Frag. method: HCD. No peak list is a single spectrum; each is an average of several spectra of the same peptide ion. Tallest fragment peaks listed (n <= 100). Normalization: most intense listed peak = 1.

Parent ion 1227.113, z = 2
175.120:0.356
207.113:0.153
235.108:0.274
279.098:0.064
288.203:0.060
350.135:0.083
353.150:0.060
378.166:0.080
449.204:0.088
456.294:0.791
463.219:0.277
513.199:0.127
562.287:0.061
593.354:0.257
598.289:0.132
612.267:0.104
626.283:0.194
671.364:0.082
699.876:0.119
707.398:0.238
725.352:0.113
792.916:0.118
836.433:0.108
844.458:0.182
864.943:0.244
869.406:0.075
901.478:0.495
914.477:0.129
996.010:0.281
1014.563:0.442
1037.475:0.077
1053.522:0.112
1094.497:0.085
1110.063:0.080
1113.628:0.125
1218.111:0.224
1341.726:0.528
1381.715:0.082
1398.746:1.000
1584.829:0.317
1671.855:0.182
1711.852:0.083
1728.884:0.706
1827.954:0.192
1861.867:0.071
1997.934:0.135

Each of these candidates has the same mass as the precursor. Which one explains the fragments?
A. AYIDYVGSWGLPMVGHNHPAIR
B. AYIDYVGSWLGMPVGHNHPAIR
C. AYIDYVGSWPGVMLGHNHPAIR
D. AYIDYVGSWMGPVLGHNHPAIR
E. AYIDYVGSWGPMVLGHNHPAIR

E

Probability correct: 0.99
Assignments: {"y1": 175.120, "y2": 288.203, "y4": 456.294, "y5": 593.354, "y6": 707.398, "y7": 844.458, "y8": 901.478, "y9": 1014.563, "y10": 1113.628, "y12": 1341.726, "y12++": 671.364, "y13": 1398.746, "y13++": 699.876, "y14": 1584.829, "y14++": 792.916, "y15": 1671.855, "y15++": 836.433, "y16": 1728.884, "y16++": 864.943, "y17": 1827.954, "y17++": 914.477, "y18++": 996.010, "y19++": 1053.522, "y20++": 1110.063, "b2": 235.108, "b4": 463.219, "b5": 626.283, "b6": 725.352, "b8": 869.406, "b18": 1997.934, "y13-NH3": 1381.715, "y16-NH3": 1711.852, "b9-H2O": 1037.475, "b10-H2O": 1094.497, "a2": 207.113, "a5": 598.289, "parent-H2O++": 1218.111, "DY internal": 279.098, "DYV internal": 378.166}